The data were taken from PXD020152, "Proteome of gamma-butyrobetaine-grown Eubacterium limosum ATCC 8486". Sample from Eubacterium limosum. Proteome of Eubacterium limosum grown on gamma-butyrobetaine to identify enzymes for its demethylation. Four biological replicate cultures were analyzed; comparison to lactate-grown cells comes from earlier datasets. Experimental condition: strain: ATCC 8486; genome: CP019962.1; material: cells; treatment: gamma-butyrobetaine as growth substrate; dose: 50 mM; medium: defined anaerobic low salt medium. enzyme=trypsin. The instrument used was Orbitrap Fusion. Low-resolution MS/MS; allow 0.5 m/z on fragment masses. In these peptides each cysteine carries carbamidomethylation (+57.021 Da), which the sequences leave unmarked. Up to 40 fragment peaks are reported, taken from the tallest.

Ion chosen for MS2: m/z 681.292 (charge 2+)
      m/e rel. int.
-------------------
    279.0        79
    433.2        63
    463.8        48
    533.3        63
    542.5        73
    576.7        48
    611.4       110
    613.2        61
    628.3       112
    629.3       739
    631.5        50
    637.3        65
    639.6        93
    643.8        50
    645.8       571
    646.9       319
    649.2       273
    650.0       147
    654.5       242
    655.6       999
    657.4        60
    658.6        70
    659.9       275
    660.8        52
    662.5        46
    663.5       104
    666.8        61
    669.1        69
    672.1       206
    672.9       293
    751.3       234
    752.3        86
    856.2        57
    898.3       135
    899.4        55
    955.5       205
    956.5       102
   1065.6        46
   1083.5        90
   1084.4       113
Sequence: M(ox)MQGFGGGFNSGR (0.55) / MM(ox)QGFGGGFNSGR (0.45)
Assigned peaks (top candidate): b2+ = 279.0, y4+ = 433.2, y11-H2O++ = 533.3, b5+ = 611.4, y6+ = 637.3, prec-H2O++ = 672.1, y8+ = 751.3, y8+ isotope = 752.3, y9+ = 898.3, y9+ isotope = 899.4, y10+ = 955.5, y10+ isotope = 956.5, y11-H2O+ = 1065.6, y11+ = 1083.5